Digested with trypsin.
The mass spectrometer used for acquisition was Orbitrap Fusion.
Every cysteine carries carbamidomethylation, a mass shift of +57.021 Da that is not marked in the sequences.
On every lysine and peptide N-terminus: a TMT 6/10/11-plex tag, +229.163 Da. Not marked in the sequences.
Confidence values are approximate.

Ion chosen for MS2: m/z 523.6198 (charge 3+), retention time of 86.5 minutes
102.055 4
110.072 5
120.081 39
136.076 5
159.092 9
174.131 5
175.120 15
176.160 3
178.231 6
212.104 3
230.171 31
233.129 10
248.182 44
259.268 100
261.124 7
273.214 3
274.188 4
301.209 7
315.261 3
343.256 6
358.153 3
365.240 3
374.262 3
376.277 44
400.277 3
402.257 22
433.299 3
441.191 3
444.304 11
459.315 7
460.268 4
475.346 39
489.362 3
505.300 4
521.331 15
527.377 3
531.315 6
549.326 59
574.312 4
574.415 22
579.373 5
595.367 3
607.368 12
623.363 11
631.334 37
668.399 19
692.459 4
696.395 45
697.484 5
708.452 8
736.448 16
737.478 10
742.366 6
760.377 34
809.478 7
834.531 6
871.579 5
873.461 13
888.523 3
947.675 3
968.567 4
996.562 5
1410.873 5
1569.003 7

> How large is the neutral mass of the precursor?
With 1.00728 as the proton mass, (m/z − 1.00728) × 3 = 1567.838 Da.

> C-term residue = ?
That is arginine (R).

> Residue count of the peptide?
The peptide has 11 residues.

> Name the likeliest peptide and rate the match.
ATFFLEGNWVR, probability 99%

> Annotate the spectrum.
{"549.33": "b3", "696.40": "b4", "120.08": "F immonium", "631.33": "y5", "760.38": "y6", "230.17": "whole tag", "402.26": "b2", "668.40": "a4", "521.33": "a3", "175.12": "y1", "873.46": "y7", "159.09": "W immonium", "809.48": "b5", "301.21": "b1", "531.32": "b3-H2O", "742.37": "y6-H2O", "274.19": "y2", "574.31": "y4", "460.27": "y3", "102.06": "E immonium", "358.15": "int GNW", "374.26": "a2", "273.21": "a1"}

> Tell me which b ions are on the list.
b1, b2, b3, b4 and b5.